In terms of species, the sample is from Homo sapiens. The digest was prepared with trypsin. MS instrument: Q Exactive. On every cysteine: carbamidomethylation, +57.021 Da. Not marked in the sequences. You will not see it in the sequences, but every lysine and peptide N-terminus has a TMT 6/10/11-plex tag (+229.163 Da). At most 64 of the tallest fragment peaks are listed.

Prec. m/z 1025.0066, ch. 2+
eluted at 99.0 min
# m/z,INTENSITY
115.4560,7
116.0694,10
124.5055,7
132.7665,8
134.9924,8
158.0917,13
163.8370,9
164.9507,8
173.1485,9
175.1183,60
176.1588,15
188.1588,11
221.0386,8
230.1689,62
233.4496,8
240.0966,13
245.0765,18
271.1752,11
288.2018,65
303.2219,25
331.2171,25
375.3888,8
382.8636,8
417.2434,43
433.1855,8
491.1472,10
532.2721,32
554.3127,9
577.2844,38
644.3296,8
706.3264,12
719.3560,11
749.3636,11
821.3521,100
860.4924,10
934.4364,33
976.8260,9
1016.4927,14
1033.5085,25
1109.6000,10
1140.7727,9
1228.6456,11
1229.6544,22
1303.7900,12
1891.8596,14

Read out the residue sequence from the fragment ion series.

The 2+ precursor ion, m/z 1025.0066, has neutral mass 2047.999 Da.

y-ion ladder, read starting at the C-terminus, from H2O plus a proton (19.018):
y1 175.1183: +156.1005 = R
y2 288.2018: +113.0835 = L/I
y3 417.2434: +129.0416 = E
y4 532.2721: +115.0287 = D
y? 1016.4927: +484.2206 = a stretch of undetermined residues
y? 1228.6456: +212.1529 = a gap that could be L/I + V
MH+ - last y ion: 820.36 = a stretch of undetermined residues

From the N-terminus, the b series, with one proton (1.007) as its origin:
b1 331.2171: +330.2098 = T with the terminal +229.16
b3 577.2844: +246.0673 = a gap that could be D + M
b4 706.3264: +129.0420 = E
b5 821.3521: +115.0257 = D
b6 934.4364: +113.0843 = L/I
b7 1033.5085: +99.0721 = V

Putting the steps together: T(246.0673 Da)EDLV(484.2206 Da)DELR. This is not a full sequence. L is written for L/I.

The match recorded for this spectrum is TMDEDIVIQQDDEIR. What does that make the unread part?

246.0673 = MD (calculated 246.067)
484.2206 = IQQD (calculated 484.228)
The peptide's calculated mass is 2047.993 Da.

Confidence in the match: confident
Peak assignments:
y(1)-NH3	158.09
y(1)	175.12
intact tag	230.17
internal DE	245.08
y(2)-NH3	271.18
y(2)	288.20
a(1)	303.22
b(1)	331.22
y(3)	417.24
y(4)	532.27
b(3)	577.28
b(4)	706.33
b(5)	821.35
b(6)	934.44
y(8)	1016.49
b(7)	1033.51
y(10)	1228.65